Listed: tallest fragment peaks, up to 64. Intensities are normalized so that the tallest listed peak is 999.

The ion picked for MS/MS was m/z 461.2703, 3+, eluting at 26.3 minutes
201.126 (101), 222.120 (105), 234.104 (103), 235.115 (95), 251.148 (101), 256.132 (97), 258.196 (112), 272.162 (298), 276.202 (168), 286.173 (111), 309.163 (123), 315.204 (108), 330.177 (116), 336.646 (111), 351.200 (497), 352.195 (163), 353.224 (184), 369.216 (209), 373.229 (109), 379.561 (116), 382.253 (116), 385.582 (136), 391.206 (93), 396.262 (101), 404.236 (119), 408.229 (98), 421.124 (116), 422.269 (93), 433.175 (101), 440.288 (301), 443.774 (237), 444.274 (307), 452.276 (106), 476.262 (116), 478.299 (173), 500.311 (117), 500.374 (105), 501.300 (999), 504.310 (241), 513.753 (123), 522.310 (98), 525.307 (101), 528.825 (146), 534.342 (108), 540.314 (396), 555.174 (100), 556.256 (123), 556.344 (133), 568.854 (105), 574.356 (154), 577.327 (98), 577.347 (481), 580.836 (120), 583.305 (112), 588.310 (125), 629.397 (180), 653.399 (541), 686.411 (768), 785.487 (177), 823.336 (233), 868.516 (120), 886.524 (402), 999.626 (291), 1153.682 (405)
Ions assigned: 201.126 a2, 315.204 y5²⁺, 443.774 y8²⁺, 500.311 y9²⁺, 501.300 y4, 528.825 y10²⁺, 577.347 y11²⁺, 629.397 y5, 686.411 y6, 785.487 y7, 868.516 y8-H2O, 886.524 y8, 999.626 y9, 1153.682 y11
Matches:
* DLPGLTVGKPEKK - near certain
Molecular formula: C62H108N16O19; Calculated monoisotopic mass: 1380.7977 Da; Precursor error: -6.2 ppm; Explained intensity: 37%; Bond coverage: 8 of 12; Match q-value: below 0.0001; Source protein: Acyl-CoA dehydrogenase, short-chain specific (CCNA_00436, A0A0H3C4N6); Species: Caulobacter vibrioides; Precursor neutral mass: 1380.789 Da; Order not fixed by the main ion series: D1-L2, P10-K13

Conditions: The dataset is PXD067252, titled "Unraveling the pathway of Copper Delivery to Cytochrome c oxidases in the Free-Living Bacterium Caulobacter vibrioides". Sampled organism(s): Caulobacter vibrioides NA1000. Recorded for this sample: strain: NA1000; material: whole cells. Digestion was done with trypsin. Measurements were performed with timsTOF Pro as the instrument.